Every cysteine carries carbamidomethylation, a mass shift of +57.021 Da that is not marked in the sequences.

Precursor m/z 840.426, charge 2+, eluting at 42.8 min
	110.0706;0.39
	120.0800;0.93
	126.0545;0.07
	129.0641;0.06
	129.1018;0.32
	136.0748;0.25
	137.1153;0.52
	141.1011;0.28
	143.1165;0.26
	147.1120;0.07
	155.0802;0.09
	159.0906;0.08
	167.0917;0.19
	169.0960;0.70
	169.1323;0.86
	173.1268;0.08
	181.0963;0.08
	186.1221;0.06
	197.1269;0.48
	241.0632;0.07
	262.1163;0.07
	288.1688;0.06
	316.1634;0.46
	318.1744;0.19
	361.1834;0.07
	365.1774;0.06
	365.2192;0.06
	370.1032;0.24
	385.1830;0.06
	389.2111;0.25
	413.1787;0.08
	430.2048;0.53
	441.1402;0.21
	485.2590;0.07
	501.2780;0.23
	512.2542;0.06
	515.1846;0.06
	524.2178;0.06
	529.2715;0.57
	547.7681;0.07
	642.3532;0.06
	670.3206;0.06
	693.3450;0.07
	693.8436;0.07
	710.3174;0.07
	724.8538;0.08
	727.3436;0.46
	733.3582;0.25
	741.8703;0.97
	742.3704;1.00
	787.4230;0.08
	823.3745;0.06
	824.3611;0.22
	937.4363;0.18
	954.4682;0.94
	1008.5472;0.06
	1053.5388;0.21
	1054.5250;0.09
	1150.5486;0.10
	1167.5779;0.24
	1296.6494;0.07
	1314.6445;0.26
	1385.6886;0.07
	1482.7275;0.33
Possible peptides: {"PVPAFNVINGGSHAGNK at M+1": 0.90}
Modified residues: none; Chemical formula: C74H115N23O22; Intensity explained: 78%; Precursor neutral mass: 1678.837 Da (M+1 peak)
Fragment annotation: y_15++ iso1 = 742.3704; y_15++ = 741.8703; y_10 = 954.4682; imm. F = 120.0800; a_2 = 169.1323; internal PA = 169.0960; internal PAFNV = 529.2715; internal PAFN = 430.2048; b_2 = 197.1269; internal PAF = 316.1634; y_8 = 727.3436; imm. H = 110.0706; y_15 = 1482.7275; y_1-H2O = 129.1018; internal PA-CO = 141.1011; y_13 = 1314.6445; y_4 = 389.2111; y_15-NH3++ = 733.3582; y_12 = 1167.5779; y_9-NH3 = 824.3611; y_11 = 1053.5388; y_3 = 318.1744; y_10-NH3 = 937.4363; y_12-NH3 = 1150.5486; internal FN = 262.1163; internal FNV = 361.1834; y_14++ iso1 = 693.8436; y_8-NH3 = 710.3174; y_14++ = 693.3450; y_14 = 1385.6886; y_1 = 147.1120; y_7 = 670.3206; y_9-H2O = 823.3745; internal PAFNVI = 642.3532; internal AG = 129.0641; b_4 = 365.2192

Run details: Derived from Homo sapiens. Sample conditions: material: primary proximal tubular epithelial cells; method: SILAC spike-in (heavy reference), Q Exactive. Which fragmentation method? HCD.